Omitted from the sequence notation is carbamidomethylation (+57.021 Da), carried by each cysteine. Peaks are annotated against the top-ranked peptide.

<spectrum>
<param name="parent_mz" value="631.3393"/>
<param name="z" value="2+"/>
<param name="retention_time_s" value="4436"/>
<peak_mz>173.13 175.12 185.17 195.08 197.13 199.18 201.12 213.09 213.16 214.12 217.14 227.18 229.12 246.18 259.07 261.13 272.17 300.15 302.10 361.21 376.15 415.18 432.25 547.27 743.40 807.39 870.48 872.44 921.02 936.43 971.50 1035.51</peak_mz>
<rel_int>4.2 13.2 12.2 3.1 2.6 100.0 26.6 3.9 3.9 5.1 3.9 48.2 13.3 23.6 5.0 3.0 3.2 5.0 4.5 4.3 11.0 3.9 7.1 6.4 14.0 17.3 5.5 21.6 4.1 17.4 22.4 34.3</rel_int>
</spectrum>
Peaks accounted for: 246.18 y_2, 361.21 y_3, 432.25 y_4, 547.27 y_5, 807.39 y_7, 936.43 y_8, 1035.51 y_9, 227.18 b_2, 743.40 y_7-CH4SO, 872.44 y_8-CH4SO, 971.50 y_9-CH4SO, 199.18 a_2, 185.17 int IV-CO, 201.12 int VE-CO, 213.16 int IV, 229.12 int VE, 261.13 int M[Oxidation]I, 300.15 int IDA, 302.10 int DAD, 376.15 int VEM[Oxidation], 415.18 int IDAD
Leading candidate: LIVEM[Oxidation]IDADVK
Probability: 0.99
Chemical formula: C55H96N12O19S | Monoisotopic mass: 1260.6635 Da | Error: +0.4 ppm | Bond coverage: 7 of 10 | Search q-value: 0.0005 | Protein: Ca2+-dependent membrane-binding protein annexin (THAPSDRAFT_268316, B8BV10) | Position in protein: 312-322 | Measured neutral mass: 1260.664 Da

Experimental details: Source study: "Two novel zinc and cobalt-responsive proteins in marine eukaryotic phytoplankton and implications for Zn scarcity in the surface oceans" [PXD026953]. The study asks how marine diatoms respond at the proteome level to scarce zinc and cobalt, and identifies two Zn/Co responsive proteins (ZCRP-A and ZCRP-B). In this dataset, Thalassiosira pseudonana cultures grown with added zinc (no cobalt) or with a range of added cobalt (no zinc) were analysed by label-free global proteomics. Experimental condition: organism: Thalassiosira pseudonana; strain: CCMP1335; material: whole cells; treatment: cobalt added (no zinc); time: log phase; medium: EDTA-buffered trace metal seawater medium. Proteolytic enzyme: trypsin. The measurements were made on Q Exactive.